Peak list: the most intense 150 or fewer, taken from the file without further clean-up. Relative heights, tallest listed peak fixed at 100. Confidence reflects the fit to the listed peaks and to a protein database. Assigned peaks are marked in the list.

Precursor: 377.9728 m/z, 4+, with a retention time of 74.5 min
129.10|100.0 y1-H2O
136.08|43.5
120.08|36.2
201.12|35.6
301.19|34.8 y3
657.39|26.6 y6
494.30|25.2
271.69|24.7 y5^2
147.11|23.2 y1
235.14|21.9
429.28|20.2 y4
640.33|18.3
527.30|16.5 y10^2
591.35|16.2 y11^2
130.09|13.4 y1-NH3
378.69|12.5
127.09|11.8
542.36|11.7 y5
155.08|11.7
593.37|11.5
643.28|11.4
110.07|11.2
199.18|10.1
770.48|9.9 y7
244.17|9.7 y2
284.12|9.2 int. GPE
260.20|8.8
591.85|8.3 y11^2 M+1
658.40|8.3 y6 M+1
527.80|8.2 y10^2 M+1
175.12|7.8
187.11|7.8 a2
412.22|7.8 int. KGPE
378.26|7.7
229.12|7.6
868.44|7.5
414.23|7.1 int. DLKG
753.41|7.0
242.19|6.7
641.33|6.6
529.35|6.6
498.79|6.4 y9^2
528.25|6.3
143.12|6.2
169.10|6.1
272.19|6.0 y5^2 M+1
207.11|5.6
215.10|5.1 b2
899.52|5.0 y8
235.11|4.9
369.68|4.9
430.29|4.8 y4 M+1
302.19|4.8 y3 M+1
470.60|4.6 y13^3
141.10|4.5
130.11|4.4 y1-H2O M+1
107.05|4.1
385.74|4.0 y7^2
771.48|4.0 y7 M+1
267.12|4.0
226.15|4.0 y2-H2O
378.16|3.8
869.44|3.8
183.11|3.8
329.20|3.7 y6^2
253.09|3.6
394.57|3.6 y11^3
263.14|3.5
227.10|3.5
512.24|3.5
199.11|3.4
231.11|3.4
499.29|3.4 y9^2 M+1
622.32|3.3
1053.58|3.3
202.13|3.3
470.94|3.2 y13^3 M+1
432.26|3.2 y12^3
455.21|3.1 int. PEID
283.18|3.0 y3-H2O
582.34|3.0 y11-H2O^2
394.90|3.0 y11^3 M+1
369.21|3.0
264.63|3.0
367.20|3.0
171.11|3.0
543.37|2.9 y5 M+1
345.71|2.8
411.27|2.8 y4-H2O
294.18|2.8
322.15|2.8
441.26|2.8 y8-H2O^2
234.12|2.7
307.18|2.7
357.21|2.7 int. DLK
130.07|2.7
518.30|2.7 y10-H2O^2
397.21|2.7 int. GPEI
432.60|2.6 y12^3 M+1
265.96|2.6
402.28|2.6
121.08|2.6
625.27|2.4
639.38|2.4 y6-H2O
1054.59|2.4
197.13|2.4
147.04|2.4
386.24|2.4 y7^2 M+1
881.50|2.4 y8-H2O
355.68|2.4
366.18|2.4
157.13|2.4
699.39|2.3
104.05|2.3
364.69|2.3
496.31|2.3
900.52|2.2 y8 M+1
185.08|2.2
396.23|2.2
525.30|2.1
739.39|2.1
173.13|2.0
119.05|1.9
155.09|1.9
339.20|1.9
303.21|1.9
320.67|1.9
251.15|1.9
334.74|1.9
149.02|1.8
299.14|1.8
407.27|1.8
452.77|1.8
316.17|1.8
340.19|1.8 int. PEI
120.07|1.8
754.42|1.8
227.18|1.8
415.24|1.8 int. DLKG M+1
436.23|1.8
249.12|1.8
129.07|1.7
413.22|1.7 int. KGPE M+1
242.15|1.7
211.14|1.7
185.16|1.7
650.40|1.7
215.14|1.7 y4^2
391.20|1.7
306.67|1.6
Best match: VDLKGPEIDIKGPK
Assignment confidence: 0.99
PTMs: none
Calculated monoisotopic mass: 1507.8610 Da
Mass error: +0.7 ppm
Intensity explained: 48%
Backbone bonds with an ion: 13 of 13
Taxon: Homo sapiens
Observed mass: 1507.862 Da

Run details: Organisms in this study: Homo sapiens and Mus musculus. Proteins were subjected to digestion with trypsin. The measurements were made on Q Exactive.